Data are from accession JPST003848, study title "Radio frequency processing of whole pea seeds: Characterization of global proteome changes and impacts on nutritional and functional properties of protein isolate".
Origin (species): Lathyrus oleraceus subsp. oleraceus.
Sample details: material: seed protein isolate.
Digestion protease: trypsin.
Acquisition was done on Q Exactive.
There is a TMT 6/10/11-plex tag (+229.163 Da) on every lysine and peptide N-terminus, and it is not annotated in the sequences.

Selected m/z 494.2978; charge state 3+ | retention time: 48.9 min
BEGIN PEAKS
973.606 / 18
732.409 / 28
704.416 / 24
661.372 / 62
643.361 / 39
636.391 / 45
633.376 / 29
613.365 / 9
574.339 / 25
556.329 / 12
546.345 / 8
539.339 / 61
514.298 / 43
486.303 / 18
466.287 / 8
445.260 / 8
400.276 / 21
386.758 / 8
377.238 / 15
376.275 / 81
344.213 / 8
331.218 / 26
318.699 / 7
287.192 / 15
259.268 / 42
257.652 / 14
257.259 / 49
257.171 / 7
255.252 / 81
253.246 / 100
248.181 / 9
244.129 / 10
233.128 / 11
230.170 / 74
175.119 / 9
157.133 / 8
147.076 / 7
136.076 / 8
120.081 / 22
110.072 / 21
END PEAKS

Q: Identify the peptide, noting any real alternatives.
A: GISSSALPYK (firm)

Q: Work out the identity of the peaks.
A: 136.076: Y immonium, 230.170: cleaved tag, 287.192: b1, 318.699: y3(2+), 376.275: y1, 400.276: b2, 539.339: y2, 546.345: a4, 556.329: b4-H2O, 574.339: b4, 633.376: a5, 636.391: y3, 643.361: b5-H2O, 661.372: b5, 704.416: a6, 732.409: b6

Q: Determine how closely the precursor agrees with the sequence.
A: Computed m/z 494.2974, giving +0.9 ppm error.

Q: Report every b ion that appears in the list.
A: b1, b2, b4, b5 and b6.

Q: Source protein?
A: Ribosomal 40S subunit protein S13, variant 2 (KIW84_042104, A0A9D4XA52, Pisum sativum), residues 10 to 19 (other genes whose proteins hold it: 1).